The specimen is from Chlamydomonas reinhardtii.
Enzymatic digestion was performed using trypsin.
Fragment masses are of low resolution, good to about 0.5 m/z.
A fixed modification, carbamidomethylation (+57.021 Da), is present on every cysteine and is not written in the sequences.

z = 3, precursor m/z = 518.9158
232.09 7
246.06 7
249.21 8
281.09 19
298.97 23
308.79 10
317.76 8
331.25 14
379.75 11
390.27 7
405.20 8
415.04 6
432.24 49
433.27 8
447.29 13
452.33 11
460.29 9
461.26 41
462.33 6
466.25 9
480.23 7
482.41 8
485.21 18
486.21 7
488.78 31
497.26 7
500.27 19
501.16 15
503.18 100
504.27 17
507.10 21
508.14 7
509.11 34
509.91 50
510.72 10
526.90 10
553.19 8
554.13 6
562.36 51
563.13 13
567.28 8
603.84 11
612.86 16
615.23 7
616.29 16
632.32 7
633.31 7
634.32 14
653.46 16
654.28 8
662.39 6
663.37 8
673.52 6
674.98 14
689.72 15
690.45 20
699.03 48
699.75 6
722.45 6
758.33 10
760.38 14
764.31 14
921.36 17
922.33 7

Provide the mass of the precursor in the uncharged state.
From (m/z − 1.00728) × 3 we get 1553.726 Da.

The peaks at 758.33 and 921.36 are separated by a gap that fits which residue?
Gap of 163.03 observed, consistent with residue mass 163.06 for tyrosine (Y).

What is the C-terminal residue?
Arginine (R).

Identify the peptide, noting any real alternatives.
SAANREEYMATVGR
Confidence in the match: confident, 99%

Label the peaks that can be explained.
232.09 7 y2
246.06 7 ?
249.21 8 ?
281.09 19 ?
298.97 23 ?
308.79 10 ?
317.76 8 y6++
331.25 14 y3
379.75 11 b7++
390.27 7 y7-H2O++
405.20 8 ?
415.04 6 ?
432.24 49 y4
433.27 8 y4 M+1
447.29 13 ?
452.33 11 b8-H2O++
460.29 9 ?
461.26 41 b8++
462.33 6 ?
466.25 9 ?
480.23 7 ?
482.41 8 ?
485.21 18 ?
486.21 7 ?
488.78 31 ?
497.26 7 ?
500.27 19 b5
501.16 15 ?
503.18 100 y5
504.27 17 y5 M+1
507.10 21 ?
508.14 7 ?
509.11 34 ?
509.91 50 ?
510.72 10 ?
526.90 10 b9++
553.19 8 b10-H2O++
554.13 6 ?
562.36 51 b10++
563.13 13 ?
567.28 8 ?
603.84 11 b11-H2O++
612.86 16 b11++
615.23 7 ?
616.29 16 y6-H2O
632.32 7 ?
633.31 7 ?
634.32 14 y6
653.46 16 b12-H2O++
654.28 8 ?
662.39 6 b12++
663.37 8 y11++
673.52 6 ?
674.98 14 ?
689.72 15 ?
690.45 20 ?
699.03 48 y12++
699.75 6 ?
722.45 6 ?
758.33 10 b7
760.38 14 ?
764.31 14 ?
921.36 17 b8
922.33 7 b8 M+1

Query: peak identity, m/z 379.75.
That peak, m/z 379.75, is b7++: the first 7 residues (SAANREE), charge 2+.

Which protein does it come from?
Small ribosomal subunit protein uS3 C-terminal domain-containing protein (CHLRE_11g467702v5, A0A2K3D7R0), residues 372 to 385.